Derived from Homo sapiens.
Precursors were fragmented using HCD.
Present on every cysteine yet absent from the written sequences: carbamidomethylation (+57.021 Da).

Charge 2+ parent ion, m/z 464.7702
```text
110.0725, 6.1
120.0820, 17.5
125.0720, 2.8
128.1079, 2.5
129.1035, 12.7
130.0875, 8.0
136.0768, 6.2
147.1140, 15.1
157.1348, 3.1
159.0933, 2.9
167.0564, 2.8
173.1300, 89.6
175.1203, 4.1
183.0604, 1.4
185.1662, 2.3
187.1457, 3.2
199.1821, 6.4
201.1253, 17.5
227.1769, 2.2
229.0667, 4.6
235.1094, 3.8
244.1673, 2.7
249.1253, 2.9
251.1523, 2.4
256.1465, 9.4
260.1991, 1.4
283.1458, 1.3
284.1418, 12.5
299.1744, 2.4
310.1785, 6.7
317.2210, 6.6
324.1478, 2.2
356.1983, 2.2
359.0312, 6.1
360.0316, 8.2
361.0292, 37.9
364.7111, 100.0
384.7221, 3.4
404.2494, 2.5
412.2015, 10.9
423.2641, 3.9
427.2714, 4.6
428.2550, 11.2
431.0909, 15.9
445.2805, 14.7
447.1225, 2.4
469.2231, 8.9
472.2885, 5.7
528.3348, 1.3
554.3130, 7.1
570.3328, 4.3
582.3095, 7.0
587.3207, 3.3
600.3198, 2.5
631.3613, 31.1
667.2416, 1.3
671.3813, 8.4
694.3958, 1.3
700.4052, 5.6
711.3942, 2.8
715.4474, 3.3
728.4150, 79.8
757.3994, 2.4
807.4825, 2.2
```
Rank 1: SLPWQGLK [99%]
Elemental formula: C44H69N11O11
Calculated mass: 927.5178 Da
Precursor error: +8.7 ppm
Observed mass: 927.526 Da
Stretches of unproven order: S1-L2
Ion assignments:
```text
110.0725, 6.1 (?)
120.0820, 17.5 (?)
125.0720, 2.8 (?)
128.1079, 2.5 (?)
129.1035, 12.7 (y1-H2O)
130.0875, 8.0 (y1-NH3)
136.0768, 6.2 (?)
147.1140, 15.1 (y1)
157.1348, 3.1 (?)
159.0933, 2.9 (imm(W))
167.0564, 2.8 (?)
173.1300, 89.6 (a2)
175.1203, 4.1 (?)
183.0604, 1.4 (?)
185.1662, 2.3 (?)
187.1457, 3.2 (?)
199.1821, 6.4 (?)
201.1253, 17.5 (b2)
227.1769, 2.2 (?)
229.0667, 4.6 (?)
235.1094, 3.8 (?)
244.1673, 2.7 (?)
249.1253, 2.9 (?)
251.1523, 2.4 (?)
256.1465, 9.4 (internal-PW-CO)
260.1991, 1.4 (y2)
283.1458, 1.3 (?)
284.1418, 12.5 (internal-PW)
299.1744, 2.4 (internal-QGL)
310.1785, 6.7 (?)
317.2210, 6.6 (y3)
324.1478, 2.2 (?)
356.1983, 2.2 (y6-NH3++)
359.0312, 6.1 (?)
360.0316, 8.2 (?)
361.0292, 37.9 (?)
364.7111, 100.0 (y6++)
384.7221, 3.4 (?)
404.2494, 2.5 (?)
412.2015, 10.9 (internal-PWQ)
423.2641, 3.9 (?)
427.2714, 4.6 (y4-H2O)
428.2550, 11.2 (y4-NH3)
431.0909, 15.9 (?)
445.2805, 14.7 (y4)
447.1225, 2.4 (?)
469.2231, 8.9 (internal-PWQG)
472.2885, 5.7 (?)
528.3348, 1.3 (?)
554.3130, 7.1 (?)
570.3328, 4.3 (?)
582.3095, 7.0 (internal-PWQGL)
587.3207, 3.3 (?)
600.3198, 2.5 (?)
631.3613, 31.1 (y5)
667.2416, 1.3 (?)
671.3813, 8.4 (?)
694.3958, 1.3 (?)
700.4052, 5.6 (?)
711.3942, 2.8 (y6-NH3)
715.4474, 3.3 (?)
728.4150, 79.8 (y6)
757.3994, 2.4 (?)
807.4825, 2.2 (?)
```